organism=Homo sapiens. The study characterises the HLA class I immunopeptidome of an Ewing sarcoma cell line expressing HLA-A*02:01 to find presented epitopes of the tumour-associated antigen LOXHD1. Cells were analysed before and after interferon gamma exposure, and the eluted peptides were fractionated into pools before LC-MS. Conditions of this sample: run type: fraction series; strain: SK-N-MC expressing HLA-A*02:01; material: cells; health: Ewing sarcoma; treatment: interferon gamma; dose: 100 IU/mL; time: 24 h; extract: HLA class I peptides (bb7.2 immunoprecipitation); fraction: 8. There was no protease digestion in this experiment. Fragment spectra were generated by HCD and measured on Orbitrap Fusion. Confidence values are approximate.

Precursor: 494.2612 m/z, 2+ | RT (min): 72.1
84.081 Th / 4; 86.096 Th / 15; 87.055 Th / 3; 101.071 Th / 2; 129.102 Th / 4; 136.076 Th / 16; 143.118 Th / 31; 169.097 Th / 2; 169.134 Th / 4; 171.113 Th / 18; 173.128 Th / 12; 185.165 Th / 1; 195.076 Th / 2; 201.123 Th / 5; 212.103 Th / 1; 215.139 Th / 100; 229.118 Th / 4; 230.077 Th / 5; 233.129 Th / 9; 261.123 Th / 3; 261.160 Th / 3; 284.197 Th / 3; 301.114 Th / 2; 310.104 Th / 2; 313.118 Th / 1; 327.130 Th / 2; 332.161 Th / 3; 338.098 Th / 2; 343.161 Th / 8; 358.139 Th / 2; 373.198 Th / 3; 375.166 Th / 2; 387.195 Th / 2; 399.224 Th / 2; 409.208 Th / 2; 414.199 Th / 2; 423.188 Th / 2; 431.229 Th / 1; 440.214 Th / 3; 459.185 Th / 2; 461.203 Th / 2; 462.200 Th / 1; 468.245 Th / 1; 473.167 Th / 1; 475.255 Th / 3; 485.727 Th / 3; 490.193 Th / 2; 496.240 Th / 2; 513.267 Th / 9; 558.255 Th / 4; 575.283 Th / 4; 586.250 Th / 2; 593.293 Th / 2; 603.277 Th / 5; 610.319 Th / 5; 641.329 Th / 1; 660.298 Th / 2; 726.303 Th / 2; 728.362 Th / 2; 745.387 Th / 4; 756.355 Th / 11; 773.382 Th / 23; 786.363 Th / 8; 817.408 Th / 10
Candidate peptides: {"AVLDNPYPV": 0.99}
Formula: C46H70N10O14
Precursor mass error: +0.6 ppm
Explained intensity: 75%
Species: Homo sapiens
Neutral mass: 986.508 Da
Stretches of unproven order: A1-V2, P8-V9
Peak annotations: 86.096 imm L/I; 87.055 imm N; 136.076 imm Y; 143.118 a2; 171.113 b2; 201.123 int LD-CO; 212.103 int NP; 215.139 y2; 229.118 int LD; 230.077 int DN; 233.129 int PY-CO; 261.123 int PY; 284.197 b3; 327.130 int DNP; 343.161 int LDN; 375.166 int NPY; 399.224 b4; 440.214 int LDNP; 475.255 y4; 490.193 int DNPY; 496.240 b5-NH3; 513.267 b5; 593.293 b6-NH3; 610.319 b6; 745.387 a7; 756.355 b7-NH3; 773.382 b7; 817.408 y7